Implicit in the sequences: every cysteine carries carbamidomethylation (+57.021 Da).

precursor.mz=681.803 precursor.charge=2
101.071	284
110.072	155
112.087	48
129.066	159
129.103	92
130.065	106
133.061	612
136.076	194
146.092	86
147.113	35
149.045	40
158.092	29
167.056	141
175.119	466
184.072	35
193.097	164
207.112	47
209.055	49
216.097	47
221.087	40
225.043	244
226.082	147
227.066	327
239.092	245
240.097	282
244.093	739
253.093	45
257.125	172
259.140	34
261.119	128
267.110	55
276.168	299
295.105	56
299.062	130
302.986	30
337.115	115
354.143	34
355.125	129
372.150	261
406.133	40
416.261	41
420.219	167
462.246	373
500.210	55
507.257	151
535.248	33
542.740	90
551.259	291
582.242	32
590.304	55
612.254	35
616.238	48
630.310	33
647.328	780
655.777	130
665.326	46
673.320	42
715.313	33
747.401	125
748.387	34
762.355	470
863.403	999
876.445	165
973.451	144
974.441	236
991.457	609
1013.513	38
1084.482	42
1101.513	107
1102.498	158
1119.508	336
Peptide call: DQQQTDGQWTR, 0.99
Molecular formula: C55H83N19O22 | Calculated mass: 1361.5960 Da | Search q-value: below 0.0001 | Protein: 2-hydroxyhepta-2,4-diene-1,7-dioate isomerase (FRAAL5836, Q0RDK1) | Residues: 150-160 | Species: Frankia alni
Fragment annotation:
175.12,y1
276.17,y2
462.25,y3
590.30,y4
647.33,y5
762.36,y6
863.40,y7
991.46,y8
1119.51,y9
244.09,b2
372.15,b3
500.21,b4
158.09,y1-NH3
259.14,y2-NH3
973.45,y8-H2O
974.44,y8-NH3
1101.51,y9-H2O
1102.50,y9-NH3
551.26,y9-H2O++
226.08,b2-H2O
227.07,b2-NH3
354.14,b3-H2O
355.13,b3-NH3
216.10,a2
257.13,QQ internal
101.07,immonium Q
112.09,immonium R-NH3

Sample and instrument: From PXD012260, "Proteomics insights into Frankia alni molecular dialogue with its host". Sample: Frankia alni ACN14a. Experimental condition: strain: ACN14a. The enzyme used for digestion was trypsin. Mass spectrometer: Q Exactive.